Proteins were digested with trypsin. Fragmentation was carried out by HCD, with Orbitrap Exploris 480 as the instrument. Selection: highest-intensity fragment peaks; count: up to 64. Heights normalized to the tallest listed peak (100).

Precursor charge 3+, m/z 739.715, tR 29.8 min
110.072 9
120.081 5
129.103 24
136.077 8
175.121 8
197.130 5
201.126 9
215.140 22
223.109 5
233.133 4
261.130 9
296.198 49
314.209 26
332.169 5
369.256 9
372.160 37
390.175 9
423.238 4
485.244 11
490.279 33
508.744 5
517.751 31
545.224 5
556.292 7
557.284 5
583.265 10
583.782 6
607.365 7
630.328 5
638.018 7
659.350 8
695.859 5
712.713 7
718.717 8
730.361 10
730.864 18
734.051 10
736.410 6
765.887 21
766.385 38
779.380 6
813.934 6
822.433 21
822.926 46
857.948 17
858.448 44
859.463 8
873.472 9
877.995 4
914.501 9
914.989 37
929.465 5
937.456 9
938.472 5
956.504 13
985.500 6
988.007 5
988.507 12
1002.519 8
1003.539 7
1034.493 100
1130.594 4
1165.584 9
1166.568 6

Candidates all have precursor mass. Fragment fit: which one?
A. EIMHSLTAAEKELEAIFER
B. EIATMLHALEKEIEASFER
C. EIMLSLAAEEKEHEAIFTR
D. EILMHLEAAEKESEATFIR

C, peptide EIMLSLAAEEKEHEAIFTR. In terms of matched b and y ions, the counts are 2 for A, 3 for B, 12 for C and 4 for D.

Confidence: 0.99
Peak identities: 766.385 y13++ isotope; 215.140 a2; 822.433 y14++; 765.887 y13++; 730.864 y12++ isotope; 730.361 y12++; 734.051 p-NH3+++; 873.472 y7; 110.072 H immonium; 1002.519 y8; 175.121 y1; 607.365 y5; 556.292 b5-H2O; 736.410 y6; 985.500 y8-NH3; 120.081 F immonium; 630.328 y10++; 988.007 y17++; 557.284 y9-NH3++; 1130.594 y9; 423.238 y3